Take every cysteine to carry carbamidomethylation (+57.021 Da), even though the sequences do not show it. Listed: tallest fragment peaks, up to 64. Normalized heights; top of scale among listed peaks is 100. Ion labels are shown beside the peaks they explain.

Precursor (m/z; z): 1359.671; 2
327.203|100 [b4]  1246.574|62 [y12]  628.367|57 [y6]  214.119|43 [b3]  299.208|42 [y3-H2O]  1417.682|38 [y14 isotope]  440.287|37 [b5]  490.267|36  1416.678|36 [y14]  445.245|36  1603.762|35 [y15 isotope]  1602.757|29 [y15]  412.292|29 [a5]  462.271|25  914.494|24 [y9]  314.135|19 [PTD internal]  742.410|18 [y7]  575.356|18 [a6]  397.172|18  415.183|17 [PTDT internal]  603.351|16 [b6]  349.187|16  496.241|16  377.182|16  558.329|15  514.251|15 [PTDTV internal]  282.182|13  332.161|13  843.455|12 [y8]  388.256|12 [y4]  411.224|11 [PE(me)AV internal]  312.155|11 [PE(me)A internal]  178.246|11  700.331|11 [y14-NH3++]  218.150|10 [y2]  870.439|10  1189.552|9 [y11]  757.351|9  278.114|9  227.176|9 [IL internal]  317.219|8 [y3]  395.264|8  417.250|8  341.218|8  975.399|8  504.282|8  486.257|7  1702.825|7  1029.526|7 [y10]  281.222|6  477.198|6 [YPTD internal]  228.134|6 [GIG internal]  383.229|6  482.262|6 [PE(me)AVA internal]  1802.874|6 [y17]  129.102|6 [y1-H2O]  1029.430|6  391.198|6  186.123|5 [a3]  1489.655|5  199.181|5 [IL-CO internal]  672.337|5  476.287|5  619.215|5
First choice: GGVILYPTDTVWGIGCDATNPE(me)AVAK
Estimated confidence: 90%
PTMs: methylation on E22
Chemical formula: C121H188N30O39S
Intensity explained: 69%
Bonds covered: 17 of 25
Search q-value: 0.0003
Neutral mass: 2717.327 Da

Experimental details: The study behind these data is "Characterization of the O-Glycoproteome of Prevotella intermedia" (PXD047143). The specimen is from Prevotella intermedia ATCC 25611 = DSM 20706. Conditions of this sample: strain: ATCC 25611. Digestion: trypsin. Fragmentation by HCD; spectra measured on Orbitrap Fusion Lumos.